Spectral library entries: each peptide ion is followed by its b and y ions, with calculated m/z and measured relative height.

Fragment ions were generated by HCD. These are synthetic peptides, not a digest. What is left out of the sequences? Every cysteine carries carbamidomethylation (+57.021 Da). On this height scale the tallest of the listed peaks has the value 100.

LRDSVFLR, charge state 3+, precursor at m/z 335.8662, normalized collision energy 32
175.119 46 (y1)
193.113 2 (b3^2)
218.139 3 (y3^2)
236.629 1 (b4^2)
270.192 7 (b2)
288.203 53 (y2)
385.219 20 (b3)
435.271 100 (y3)
446.754 2 (y7^2)
472.251 63 (b4)
534.340 4 (y4)
571.320 13 (b5)

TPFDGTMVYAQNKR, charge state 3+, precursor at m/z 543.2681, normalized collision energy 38
175.119 27 (y1)
199.108 11 (b2)
273.161 2 (y4^2)
303.214 6 (y2)
308.680 9 (y5^2)
346.176 3 (b3)
390.212 13 (y6^2)
417.257 16 (y3)
439.746 5 (y7^2)
461.203 4 (b4)
505.266 5 (y8^2)
518.225 9 (b5)
545.315 34 (y4)
555.790 2 (y9^2)
584.301 5 (y10^2)
616.353 75 (y5)
619.272 9 (b6)
641.814 7 (y11^2)
715.348 5 (y12^2)
750.313 6 (b7)
763.875 1 (y13^2)
779.416 100 (y6)
849.381 2 (b8)
878.484 31 (y7)
1009.525 13 (y8)
1110.572 2 (y9)
1167.594 6 (y10)
1282.621 4 (y11)

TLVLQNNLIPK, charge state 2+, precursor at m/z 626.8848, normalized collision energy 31
147.113 9 (y1)
215.139 100 (b2)
244.166 95 (y2)
314.207 35 (b3)
357.250 9 (y3)
413.743 1 (y7^2)
427.292 3 (b4)
584.377 2 (y5)
669.393 1 (b6)
698.420 16 (y6)
783.436 1 (b7)
826.478 33 (y7)
896.520 7 (b8)
939.562 53 (y8)
1038.631 40 (y9)

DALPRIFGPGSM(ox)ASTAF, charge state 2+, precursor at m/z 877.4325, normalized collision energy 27
166.086 14 (y1)
187.071 24 (b2)
237.123 24 (y2)
300.155 26 (b3)
338.171 12 (y3)
425.203 5 (y4)
496.240 5 (y5)
553.309 11 (b5)
556.298 7 (b11^2)
629.816 32 (b12^2)
643.276 3 (y6)
665.335 60 (b13^2)
666.393 26 (b6)
708.851 21 (b14^2)
727.858 54 (y14^2)
730.308 2 (y7)
759.375 10 (b15^2)
784.401 7 (y15^2)
794.893 19 (b16^2)
813.462 100 (b7)
870.483 53 (b8)
884.382 19 (y9)
941.403 33 (y10)
967.536 4 (b9)
1024.557 15 (b10)
1088.472 6 (y11)
1111.589 17 (b11)
1201.556 2 (y12)
1258.625 16 (b12)
1329.662 20 (b13)
1416.694 10 (b14)
1454.710 9 (y14)
1517.742 2 (b15)

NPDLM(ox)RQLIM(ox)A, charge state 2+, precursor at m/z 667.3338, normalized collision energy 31
212.103 27 (b2)
237.090 100 (y2)
327.130 14 (b3)
350.174 21 (y3)
436.208 33 (b7^2)
492.750 30 (b8^2)
549.292 13 (b9^2)
610.312 15 (y10^2)
622.810 13 (b10^2)
747.418 13 (y6)
871.409 19 (b7)
894.454 17 (y7)
984.493 37 (b8)
1007.538 18 (y8)
1097.577 37 (b9)
1122.565 12 (y9)

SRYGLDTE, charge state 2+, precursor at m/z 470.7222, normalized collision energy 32
148.060 41 (y1)
244.140 10 (b2)
249.108 22 (y2)
397.196 3 (b7^2)
407.204 3 (b3)
464.225 15 (b4)
577.309 27 (b5)
692.336 100 (b6)
793.384 14 (b7)

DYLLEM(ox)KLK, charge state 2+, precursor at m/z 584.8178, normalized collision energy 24
147.113 22 (y1)
260.197 10 (y2)
279.098 88 (b2)
388.292 4 (y3)
389.231 5 (y6^2)
392.182 58 (b3)
445.773 68 (y7^2)
505.266 11 (b4)
527.304 51 (y8^2)
535.327 19 (y4)
634.308 5 (b5)
664.370 62 (y5)
777.454 100 (y6)
781.344 4 (b6)
890.538 53 (y7)
909.439 6 (b7)
1022.523 21 (b8)

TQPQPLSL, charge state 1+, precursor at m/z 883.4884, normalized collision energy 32
219.134 9 (y2)
230.114 4 (b2)
327.166 5 (b3)
332.218 4 (y3)
429.271 100 (y4)
455.225 15 (b4)
552.278 2 (b5)
557.329 4 (y5)
654.382 32 (y6)
665.362 7 (b6)
752.394 3 (b7)

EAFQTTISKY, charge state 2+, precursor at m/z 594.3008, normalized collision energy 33
182.081 36 (y1)
201.087 58 (b2)
310.176 60 (y2)
348.155 10 (b3)
397.208 100 (y3)
476.214 3 (b4)
494.261 4 (y8^2)
510.292 32 (y4)
577.262 3 (b5)
611.340 47 (y5)
678.309 4 (b6)
712.388 93 (y6)
840.446 38 (y7)
987.515 31 (y8)
1058.552 8 (y9)

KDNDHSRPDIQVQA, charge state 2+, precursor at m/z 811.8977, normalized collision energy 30
218.114 21 (y2)
244.129 5 (b2)
317.182 11 (y3)
358.172 3 (b3)
445.241 4 (y4)
473.199 36 (b4)
533.239 19 (b9^2)
558.325 3 (y5)
589.781 16 (b10^2)
610.258 12 (b5)
653.810 100 (b11^2)
690.337 6 (y12^2)
703.345 80 (b12^2)
747.850 7 (y13^2)
767.374 73 (b13^2)
770.404 6 (y7)
853.391 17 (b7)
926.505 5 (y8)
1013.537 10 (y9)
1065.471 19 (b9)
1150.596 22 (y10)
1178.555 9 (b10)
1265.623 2 (y11)
1306.613 9 (b11)
1379.666 2 (y12)
1405.682 6 (b12)

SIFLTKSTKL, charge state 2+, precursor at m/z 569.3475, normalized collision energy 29
132.102 7 (y1)
201.123 92 (b2)
260.197 10 (y2)
339.213 2 (y6^2)
348.192 47 (b3)
361.245 4 (y3)
395.755 5 (y7^2)
448.277 12 (y4)
461.276 7 (b4)
469.289 100 (y8^2)
503.800 3 (b9^2)
525.832 6 (y9^2)
562.324 3 (b5)
576.372 14 (y5)
677.419 40 (y6)
777.451 1 (b7)
790.503 30 (y7)
878.498 2 (b8)
937.572 63 (y8)
1006.593 1 (b9)

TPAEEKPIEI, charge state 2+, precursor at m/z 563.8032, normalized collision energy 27
132.102 13 (y1)
199.108 23 (b2)
261.145 8 (y2)
270.145 11 (b3)
377.193 2 (b7^2)
399.187 9 (b4)
433.735 9 (b8^2)
464.753 2 (y8^2)
471.281 13 (y4)
498.256 33 (b9^2)
513.279 100 (y9^2)
528.230 8 (b5)
599.376 7 (y5)
656.325 8 (b6)
728.419 13 (y6)
753.378 2 (b7)
857.461 19 (y7)
866.462 19 (b8)
928.499 40 (y8)
995.504 14 (b9)
1025.551 5 (y9)

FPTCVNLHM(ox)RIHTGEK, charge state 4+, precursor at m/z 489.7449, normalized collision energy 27
147.113 8 (y1)
245.128 10 (b2)
434.225 2 (y4)
484.258 6 (y12^3)
485.234 18 (b8^2)
494.256 7 (y8^2)
537.601 21 (y13^3)
560.941 5 (b14^3)
562.785 14 (y9^2)
571.283 61 (y5)
603.635 100 (y15^3)
603.956 80 (b15^3)
619.327 6 (y10^2)
676.349 16 (y11^2)
719.318 2 (b6)
725.883 25 (y12^2)
805.898 21 (y13^2)
832.402 5 (b7)
840.909 2 (b14^2)
856.422 11 (y14^2)